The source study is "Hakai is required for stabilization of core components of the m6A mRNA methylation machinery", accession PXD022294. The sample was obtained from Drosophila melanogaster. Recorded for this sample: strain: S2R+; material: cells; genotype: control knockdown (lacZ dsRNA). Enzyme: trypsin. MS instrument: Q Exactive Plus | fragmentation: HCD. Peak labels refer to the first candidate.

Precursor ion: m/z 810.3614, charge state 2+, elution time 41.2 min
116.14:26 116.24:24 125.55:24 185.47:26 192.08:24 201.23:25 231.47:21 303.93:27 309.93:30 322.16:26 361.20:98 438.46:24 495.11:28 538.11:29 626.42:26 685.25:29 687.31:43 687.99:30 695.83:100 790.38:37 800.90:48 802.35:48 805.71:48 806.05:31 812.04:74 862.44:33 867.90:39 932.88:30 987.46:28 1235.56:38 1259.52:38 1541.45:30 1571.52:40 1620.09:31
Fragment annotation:
695.83 y13(2+)
361.20 y2
687.31 y13-NH3(2+)
1259.52 b14
Peptide candidates:
  GGDRPSASNGGSSEWR (possible)